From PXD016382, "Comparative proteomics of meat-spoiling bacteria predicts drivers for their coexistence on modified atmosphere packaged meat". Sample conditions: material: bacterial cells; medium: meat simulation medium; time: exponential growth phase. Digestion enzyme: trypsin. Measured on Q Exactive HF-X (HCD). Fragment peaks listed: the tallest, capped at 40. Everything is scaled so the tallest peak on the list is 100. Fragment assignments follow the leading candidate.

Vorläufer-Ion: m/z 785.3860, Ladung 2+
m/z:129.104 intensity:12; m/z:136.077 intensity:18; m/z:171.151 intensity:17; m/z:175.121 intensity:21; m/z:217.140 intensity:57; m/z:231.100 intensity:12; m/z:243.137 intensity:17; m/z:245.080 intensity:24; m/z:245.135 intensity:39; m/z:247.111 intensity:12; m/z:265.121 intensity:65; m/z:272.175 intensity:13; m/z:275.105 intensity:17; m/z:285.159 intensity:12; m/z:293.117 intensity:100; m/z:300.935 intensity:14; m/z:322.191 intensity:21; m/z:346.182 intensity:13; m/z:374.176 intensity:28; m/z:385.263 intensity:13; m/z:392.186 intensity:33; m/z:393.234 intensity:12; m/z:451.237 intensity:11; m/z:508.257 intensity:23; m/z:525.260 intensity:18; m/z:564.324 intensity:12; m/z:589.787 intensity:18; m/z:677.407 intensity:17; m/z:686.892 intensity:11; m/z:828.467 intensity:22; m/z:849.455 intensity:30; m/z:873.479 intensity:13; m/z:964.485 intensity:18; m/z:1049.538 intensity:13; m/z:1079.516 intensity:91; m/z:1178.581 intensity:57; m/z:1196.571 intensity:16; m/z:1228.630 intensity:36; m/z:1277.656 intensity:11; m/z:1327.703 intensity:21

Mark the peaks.
175.121 y1 +R; 322.191 y2 +F; 451.237 y3 +E; 564.324 y4 +I; 677.407 y5 +I; 849.455 y7 +GD; 964.485 y8 +D; 1079.516 y9 +N[+0.9840]; 1178.581 y10 +V; 589.787 y10++; 1277.656 y11 +V; 293.117 b2 +EY; 392.186 b3 +V; 275.105 b2-H2O; 374.176 b3-H2O; 265.121 a2; 243.137 internal IE; 136.077 imm Y

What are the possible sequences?
EYVVN[+0.9840]DGDIIEFR - near certain

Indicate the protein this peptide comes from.
Ribosome-binding ATPase YchF (ychF, A0AB35FXW4, Leuconostoc gelidum), residues 351 to 363 (not unique: other genes encoding it, 1).